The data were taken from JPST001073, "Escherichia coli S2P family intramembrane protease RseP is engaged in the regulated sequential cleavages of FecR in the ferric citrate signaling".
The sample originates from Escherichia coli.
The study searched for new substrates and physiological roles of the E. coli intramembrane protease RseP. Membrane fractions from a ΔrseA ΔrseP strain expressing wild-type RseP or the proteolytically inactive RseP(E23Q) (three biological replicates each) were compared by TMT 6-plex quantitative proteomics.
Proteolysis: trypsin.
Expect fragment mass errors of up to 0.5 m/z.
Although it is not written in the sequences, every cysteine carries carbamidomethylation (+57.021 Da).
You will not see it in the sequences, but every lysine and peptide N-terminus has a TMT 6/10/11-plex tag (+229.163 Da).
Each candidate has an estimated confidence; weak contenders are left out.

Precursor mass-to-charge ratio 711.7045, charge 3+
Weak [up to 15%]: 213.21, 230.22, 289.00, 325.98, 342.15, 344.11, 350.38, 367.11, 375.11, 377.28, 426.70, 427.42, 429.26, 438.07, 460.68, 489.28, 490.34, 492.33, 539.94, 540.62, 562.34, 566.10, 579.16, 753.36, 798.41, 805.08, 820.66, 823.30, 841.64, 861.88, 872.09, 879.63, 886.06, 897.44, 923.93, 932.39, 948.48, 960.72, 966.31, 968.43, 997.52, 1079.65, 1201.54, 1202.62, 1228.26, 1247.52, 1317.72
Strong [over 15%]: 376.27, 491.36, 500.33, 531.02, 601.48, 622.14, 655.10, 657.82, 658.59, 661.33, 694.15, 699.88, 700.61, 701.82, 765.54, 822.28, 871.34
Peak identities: 376.27 [y(1)] | 491.36 [y(2)] | 661.33 [y(4)] | 932.39 [y(7)] | 871.34 [y(14)(2+)] | 1201.54 [b(8)] | 601.48 [b(8)(2+)] | 657.82 [b(9)(2+)] | 765.54 [b(12)(2+)] | 822.28 [b(13)(2+)] | 879.63 [b(14)(2+)] | 861.88 [y(14)-H2O(2+)] | 377.28 [y(1) 13C] | 1202.62 [b(8) 13C]
Sequence: YSTEMM(ox)NVISAGLDK
Conf.: 0.55
Lower-ranked matches: YSTEM(ox)MNVISAGLDK (0.45)
The site of the modification is ambiguous.
Source protein: Outer membrane protein assembly factor BamC (bamC, P0A903)
Protein positions: 197-211
Neutral mass: 2132.092 Da